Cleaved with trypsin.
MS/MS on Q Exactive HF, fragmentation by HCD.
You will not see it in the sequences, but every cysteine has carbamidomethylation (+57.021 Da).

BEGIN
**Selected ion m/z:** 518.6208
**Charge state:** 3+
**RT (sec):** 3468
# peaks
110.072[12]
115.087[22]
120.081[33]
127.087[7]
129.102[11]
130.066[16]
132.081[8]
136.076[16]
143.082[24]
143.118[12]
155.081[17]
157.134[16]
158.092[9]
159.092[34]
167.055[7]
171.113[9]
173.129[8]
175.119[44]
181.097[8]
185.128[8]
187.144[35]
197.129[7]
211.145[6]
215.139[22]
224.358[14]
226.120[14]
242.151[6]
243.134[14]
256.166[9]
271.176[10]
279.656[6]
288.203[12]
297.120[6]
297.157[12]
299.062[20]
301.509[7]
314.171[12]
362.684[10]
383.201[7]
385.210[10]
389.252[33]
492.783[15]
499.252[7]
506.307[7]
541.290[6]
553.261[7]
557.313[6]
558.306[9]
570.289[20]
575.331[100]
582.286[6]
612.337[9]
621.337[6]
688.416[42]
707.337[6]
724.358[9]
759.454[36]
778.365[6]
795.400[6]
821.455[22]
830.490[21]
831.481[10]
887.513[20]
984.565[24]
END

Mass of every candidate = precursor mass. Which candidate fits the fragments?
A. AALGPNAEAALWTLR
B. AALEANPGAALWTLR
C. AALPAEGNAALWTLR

Answer: B

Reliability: 99%
Peak assignments: 115.087 [a2], 127.087 [internal-PG-CO], 143.082 [b2], 155.081 [internal-PG], 157.134 [internal-AL-CO], 158.092 [y1-NH3], 159.092 [immonium W], 175.119 [y1], 185.128 [internal-AL], 187.144 [internal-TL-CO], 197.129 [internal-TL-H2O], 215.139 [internal-TL], 226.120 [internal-PGA], 243.134 [internal-LE], 256.166 [b3], 271.176 [y2-NH3], 279.656 [y4-NH3^2], 288.203 [y2], 297.157 [internal-PGAA], 314.171 [internal-ALE], 385.210 [b4], 389.252 [y3], 492.783 [y9^2], 541.290 [y10-NH3^2], 553.261 [b6-NH3], 558.306 [y4-NH3], 570.289 [b6], 575.331 [y4], 688.416 [y5], 707.337 [b8-NH3], 724.358 [b8], 759.454 [y6], 795.400 [b9], 830.490 [y7], 887.513 [y8], 984.565 [y9]